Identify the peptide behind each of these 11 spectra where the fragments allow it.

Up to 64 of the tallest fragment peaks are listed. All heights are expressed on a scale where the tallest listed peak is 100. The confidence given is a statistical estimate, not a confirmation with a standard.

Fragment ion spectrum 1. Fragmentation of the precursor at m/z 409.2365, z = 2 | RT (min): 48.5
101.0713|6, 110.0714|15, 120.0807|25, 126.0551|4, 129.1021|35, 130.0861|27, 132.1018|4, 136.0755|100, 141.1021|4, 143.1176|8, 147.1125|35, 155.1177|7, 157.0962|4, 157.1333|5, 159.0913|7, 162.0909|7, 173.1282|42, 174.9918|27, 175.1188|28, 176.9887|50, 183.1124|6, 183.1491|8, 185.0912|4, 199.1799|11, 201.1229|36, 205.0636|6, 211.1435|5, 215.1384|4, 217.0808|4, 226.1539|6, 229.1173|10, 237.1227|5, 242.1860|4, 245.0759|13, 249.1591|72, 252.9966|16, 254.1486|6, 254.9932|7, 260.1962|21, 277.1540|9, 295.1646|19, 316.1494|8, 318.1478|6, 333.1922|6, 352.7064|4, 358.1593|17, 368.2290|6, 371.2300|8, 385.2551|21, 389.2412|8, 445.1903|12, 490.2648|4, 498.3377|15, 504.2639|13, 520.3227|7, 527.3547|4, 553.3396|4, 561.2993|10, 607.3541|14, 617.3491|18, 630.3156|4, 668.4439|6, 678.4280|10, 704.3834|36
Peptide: LSLDELK
Est. probability: 0.98
Runners-up: n/a
Molecular formula: C36H64N8O13
Matched peaks: 147.11 is y1, 260.20 is y2, 389.24 is y3, 504.26 is y4, 617.35 is y5, 704.38 is y6, 201.12 is b2, 129.10 is y1-H2O, 130.09 is y1-NH3, 242.19 is y2-H2O, 371.23 is y3-H2O, 183.11 is b2-H2O, 173.13 is a2, 316.15 is internal-SLD, 358.16 is internal-LDE, 445.19 is internal-SLDE

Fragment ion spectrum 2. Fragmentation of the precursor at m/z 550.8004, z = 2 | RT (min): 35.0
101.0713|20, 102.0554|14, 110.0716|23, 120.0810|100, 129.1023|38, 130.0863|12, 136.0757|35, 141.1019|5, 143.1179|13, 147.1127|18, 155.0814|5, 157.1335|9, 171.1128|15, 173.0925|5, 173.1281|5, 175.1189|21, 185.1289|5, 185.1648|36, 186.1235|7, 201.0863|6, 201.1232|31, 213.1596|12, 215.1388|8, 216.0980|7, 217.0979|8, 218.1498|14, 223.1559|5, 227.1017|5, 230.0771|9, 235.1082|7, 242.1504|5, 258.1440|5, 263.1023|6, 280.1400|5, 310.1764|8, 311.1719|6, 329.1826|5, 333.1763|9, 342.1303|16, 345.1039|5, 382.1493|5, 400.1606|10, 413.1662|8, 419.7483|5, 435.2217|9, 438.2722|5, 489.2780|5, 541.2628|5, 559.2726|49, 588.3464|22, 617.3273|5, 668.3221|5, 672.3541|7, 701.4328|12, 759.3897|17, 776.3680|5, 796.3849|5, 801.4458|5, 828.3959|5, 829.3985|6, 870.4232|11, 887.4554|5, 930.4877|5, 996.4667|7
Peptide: VLQSLPEDAK at M+1
Est. probability: 0.90
Runners-up: n/a
Molecular formula: C48H82N12O17
Matched peaks: 147.11 is y1, 218.15 is y2, 333.18 is y3, 559.27 is y5, 280.14 is y5²⁺, 672.35 is y6, 759.39 is y7, 213.16 is b2, 129.10 is y1-H2O, 130.09 is y1-NH3, 201.12 is y2-NH3, 541.26 is y5-H2O, 870.42 is y8-NH3, 435.22 is y8-H2O²⁺, 185.16 is a2, 311.17 is internal-LQS-H2O, 329.18 is internal-LQS, 342.13 is internal-PED, 413.17 is internal-PEDA, 101.07 is immonium Q, 102.06 is immonium E

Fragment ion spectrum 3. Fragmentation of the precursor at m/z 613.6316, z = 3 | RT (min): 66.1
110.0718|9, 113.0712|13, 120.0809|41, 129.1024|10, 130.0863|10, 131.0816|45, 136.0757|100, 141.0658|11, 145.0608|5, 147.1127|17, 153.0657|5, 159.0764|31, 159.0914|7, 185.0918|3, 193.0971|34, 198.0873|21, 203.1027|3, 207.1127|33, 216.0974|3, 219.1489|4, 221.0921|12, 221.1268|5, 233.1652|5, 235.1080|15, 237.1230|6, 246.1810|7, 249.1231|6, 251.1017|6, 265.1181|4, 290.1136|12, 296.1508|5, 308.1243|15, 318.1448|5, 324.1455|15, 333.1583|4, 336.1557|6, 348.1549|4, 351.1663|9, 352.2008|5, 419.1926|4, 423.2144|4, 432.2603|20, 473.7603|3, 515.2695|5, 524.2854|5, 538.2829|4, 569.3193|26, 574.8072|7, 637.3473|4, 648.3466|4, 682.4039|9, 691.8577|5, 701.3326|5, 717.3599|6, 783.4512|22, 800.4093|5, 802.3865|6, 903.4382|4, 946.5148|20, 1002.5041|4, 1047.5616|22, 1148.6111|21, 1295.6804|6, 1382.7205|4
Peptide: unassigned

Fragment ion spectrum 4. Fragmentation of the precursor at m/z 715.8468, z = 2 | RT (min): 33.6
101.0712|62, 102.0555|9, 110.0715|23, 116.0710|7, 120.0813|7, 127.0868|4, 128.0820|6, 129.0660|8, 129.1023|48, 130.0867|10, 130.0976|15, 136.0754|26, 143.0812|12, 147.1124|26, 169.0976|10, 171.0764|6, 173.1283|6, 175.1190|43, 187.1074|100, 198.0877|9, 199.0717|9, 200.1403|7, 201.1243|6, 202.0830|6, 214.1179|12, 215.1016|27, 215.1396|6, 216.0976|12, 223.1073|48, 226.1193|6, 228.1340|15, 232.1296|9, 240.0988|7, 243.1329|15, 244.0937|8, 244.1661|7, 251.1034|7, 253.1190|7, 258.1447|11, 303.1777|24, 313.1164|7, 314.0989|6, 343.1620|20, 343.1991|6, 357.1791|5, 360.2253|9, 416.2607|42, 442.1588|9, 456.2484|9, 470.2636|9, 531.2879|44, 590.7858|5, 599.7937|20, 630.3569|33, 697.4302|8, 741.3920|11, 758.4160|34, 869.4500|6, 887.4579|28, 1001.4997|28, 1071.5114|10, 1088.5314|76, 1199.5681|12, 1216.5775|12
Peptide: unassigned

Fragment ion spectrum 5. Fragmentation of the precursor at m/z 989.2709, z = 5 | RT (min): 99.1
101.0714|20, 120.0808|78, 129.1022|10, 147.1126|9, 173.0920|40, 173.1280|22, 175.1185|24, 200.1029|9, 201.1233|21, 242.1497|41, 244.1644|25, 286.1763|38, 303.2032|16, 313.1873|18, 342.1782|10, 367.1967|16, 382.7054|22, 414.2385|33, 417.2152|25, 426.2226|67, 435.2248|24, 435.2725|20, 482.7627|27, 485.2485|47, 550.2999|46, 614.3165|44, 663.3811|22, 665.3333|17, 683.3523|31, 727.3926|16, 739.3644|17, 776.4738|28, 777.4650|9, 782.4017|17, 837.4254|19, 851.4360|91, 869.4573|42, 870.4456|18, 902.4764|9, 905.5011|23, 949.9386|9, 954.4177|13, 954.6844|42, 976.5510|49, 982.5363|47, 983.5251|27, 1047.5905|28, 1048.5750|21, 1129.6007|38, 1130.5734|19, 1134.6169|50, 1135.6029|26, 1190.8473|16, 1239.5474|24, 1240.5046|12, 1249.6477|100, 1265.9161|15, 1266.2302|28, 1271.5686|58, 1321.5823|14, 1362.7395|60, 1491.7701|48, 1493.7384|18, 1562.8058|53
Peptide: unassigned

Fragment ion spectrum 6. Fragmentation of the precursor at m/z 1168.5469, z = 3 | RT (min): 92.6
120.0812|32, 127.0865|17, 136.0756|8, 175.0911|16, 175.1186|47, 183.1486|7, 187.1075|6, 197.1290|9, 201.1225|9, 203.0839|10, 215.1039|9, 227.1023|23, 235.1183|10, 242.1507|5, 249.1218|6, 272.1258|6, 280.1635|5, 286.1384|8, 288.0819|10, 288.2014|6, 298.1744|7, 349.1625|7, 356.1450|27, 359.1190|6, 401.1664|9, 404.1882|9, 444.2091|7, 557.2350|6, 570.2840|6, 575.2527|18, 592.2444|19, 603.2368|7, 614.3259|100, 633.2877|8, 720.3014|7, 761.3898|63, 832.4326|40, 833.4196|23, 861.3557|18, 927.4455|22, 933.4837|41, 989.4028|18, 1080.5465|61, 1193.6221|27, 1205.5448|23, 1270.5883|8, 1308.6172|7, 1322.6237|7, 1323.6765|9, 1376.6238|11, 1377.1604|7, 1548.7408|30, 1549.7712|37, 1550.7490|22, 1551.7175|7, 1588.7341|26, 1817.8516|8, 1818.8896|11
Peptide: unknown

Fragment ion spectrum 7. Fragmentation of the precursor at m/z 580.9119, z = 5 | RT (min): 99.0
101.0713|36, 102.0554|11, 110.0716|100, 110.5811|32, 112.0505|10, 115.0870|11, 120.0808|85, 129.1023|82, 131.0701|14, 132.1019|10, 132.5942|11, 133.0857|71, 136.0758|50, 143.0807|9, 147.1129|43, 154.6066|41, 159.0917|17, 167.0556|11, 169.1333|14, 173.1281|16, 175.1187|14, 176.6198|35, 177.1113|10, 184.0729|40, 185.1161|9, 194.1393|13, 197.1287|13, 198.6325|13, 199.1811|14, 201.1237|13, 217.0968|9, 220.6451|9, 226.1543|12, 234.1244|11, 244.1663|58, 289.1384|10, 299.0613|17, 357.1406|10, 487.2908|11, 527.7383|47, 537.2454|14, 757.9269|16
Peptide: unassigned

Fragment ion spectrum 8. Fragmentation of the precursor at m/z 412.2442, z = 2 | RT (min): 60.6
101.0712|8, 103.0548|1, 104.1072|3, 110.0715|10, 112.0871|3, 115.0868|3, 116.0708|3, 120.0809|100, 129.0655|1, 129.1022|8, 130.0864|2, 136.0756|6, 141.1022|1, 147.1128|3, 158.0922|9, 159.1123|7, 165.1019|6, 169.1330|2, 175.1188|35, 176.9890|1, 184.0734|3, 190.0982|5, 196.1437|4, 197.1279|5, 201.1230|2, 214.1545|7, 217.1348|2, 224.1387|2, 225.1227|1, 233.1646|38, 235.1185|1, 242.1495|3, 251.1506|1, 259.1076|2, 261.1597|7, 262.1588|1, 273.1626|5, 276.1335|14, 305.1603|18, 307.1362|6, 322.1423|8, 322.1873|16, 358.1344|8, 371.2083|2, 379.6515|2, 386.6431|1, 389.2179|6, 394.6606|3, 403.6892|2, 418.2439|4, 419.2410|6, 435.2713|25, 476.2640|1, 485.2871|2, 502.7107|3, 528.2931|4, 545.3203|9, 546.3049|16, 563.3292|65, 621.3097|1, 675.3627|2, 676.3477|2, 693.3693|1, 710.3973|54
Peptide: no confident match

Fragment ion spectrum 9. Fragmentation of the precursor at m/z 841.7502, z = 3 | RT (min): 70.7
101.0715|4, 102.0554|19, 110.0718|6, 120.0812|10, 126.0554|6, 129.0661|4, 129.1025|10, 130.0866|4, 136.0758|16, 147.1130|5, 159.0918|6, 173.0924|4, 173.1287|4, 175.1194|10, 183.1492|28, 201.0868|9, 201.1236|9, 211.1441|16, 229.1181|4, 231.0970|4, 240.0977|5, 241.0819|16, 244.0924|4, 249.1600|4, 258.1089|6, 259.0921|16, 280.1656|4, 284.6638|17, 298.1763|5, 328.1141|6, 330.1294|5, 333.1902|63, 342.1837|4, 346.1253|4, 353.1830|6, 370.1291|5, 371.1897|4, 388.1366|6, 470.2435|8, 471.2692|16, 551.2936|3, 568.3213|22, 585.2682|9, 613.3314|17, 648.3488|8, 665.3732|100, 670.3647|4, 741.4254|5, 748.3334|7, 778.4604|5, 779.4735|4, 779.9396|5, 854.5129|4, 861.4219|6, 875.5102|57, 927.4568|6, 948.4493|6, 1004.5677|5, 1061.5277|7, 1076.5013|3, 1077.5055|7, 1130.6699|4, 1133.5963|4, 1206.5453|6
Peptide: LSPIMQDYIAEEEEPLPPPQAR
Est. probability: 0.99
Runners-up: n/a
Molecular formula: C112H175N27O37S
Matched peaks: 175.12 is y1, 471.27 is y4, 568.32 is y5, 284.66 is y5²⁺, 665.37 is y6, 333.19 is y6²⁺, 778.46 is y7, 875.51 is y8, 1133.60 is y10, 927.46 is y16²⁺, 201.12 is b2, 298.18 is b3, 670.36 is b6, 948.45 is b8, 1061.53 is b9, 551.29 is y5-NH3, 648.35 is y6-NH3, 861.42 is y15-NH3²⁺, 280.17 is b3-H2O, 173.13 is a2, 173.09 is internal-AE-CO, 183.15 is internal-PI-CO, 201.09 is internal-AE, 211.14 is internal-PI, 231.10 is internal-EE-CO, 241.08 is internal-EE-H2O, 244.09 is internal-QD, 259.09 is internal-EE, 330.13 is internal-AEE, 342.18 is internal-PIM, 388.14 is internal-EEE, 470.24 is internal-PIMQ, 585.27 is internal-PIMQD, 748.33 is internal-PIMQDY, 101.07 is immonium Q, 102.06 is immonium E, 136.08 is immonium Y

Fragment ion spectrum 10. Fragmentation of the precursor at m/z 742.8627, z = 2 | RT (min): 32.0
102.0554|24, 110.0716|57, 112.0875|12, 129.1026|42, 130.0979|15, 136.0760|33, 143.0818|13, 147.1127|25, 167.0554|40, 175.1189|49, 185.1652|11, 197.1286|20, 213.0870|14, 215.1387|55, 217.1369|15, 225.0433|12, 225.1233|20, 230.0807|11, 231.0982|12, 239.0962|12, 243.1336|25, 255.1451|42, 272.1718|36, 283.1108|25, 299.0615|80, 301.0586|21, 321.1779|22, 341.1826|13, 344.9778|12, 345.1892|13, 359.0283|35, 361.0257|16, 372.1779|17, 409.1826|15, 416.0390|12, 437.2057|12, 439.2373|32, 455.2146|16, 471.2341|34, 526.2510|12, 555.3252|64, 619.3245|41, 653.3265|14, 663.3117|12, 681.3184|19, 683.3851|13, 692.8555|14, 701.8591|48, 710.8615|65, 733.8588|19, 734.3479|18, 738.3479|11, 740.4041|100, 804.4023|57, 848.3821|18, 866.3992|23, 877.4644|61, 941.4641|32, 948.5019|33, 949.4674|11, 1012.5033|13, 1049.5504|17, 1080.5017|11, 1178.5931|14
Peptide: ELETAHGQPLSM[+15.9949]R
Est. probability: 0.99
Runners-up: n/a
Molecular formula: C61H101N19O22S
Matched peaks: 175.12 is y1, 409.18 is y3, 619.32 is y5, 804.40 is y7, 941.46 is y8, 471.23 is y8²⁺, 1012.50 is y9, 243.13 is b2, 372.18 is b3, 681.32 is b6, 738.35 is b7, 866.40 is b8, 345.19 is y3-CH4SO, 555.33 is y5-CH4SO, 683.39 is y6-CH4SO, 740.40 is y7-CH4SO, 877.46 is y8-CH4SO, 439.24 is y8-CH4SO²⁺, 948.50 is y9-CH4SO, 1049.55 is y10-CH4SO, 1178.59 is y11-CH4SO, 225.12 is b2-H2O, 455.21 is b4-H2O, 526.25 is b5-H2O, 663.31 is b6-H2O, 848.38 is b8-H2O, 102.06 is a1, 215.14 is a2, 653.33 is a6, 710.86 is p-CH4SO²⁺, 733.86 is p-H2O²⁺, 734.35 is p-NH3²⁺, 110.07 is immonium H, 112.09 is immonium R-NH3

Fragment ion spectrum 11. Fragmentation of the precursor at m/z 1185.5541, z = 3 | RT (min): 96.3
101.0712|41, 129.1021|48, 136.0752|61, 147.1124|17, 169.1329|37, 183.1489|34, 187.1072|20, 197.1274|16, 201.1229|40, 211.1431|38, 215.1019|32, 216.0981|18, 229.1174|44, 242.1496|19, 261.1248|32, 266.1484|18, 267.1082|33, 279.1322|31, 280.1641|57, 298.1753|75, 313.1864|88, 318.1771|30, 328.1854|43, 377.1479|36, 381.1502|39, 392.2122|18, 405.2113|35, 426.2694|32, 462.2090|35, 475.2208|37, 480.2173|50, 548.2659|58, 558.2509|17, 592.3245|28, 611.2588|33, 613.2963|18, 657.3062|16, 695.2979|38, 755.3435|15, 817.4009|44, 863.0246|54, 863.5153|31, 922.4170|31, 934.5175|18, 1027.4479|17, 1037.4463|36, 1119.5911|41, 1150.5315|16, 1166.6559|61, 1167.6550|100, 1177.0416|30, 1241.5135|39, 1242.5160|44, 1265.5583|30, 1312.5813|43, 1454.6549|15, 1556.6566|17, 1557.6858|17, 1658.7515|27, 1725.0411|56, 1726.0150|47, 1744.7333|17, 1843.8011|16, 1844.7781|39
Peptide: EHNVMGPYVDGLSQLAVTSYQDIDNLM[+15.9949]TEGNK
Est. probability: 0.90
Runners-up: n/a
Molecular formula: C151H236N40O55S2
Matched peaks: 147.11 is y1, 318.18 is y3, 548.27 is y5, 695.30 is y6, 922.42 is y8, 1037.45 is y9, 1150.53 is y10, 1265.56 is y11, 1556.66 is y13, 1744.73 is y15, 1843.80 is y16, 267.11 is b2, 381.15 is b3, 480.22 is b4, 611.26 is b5, 1027.45 is b9, 1312.58 is b12, 129.10 is y1-H2O, 462.21 is b4-H2O, 755.34 is b14-H2O²⁺, 313.19 is internal-QLA, 101.07 is immonium Q, 136.08 is immonium Y

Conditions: The sample material stems from Drosophila melanogaster. Proteins were cut into peptides with trypsin. Peptides were fragmented with HCD and the spectra were recorded on Q Exactive.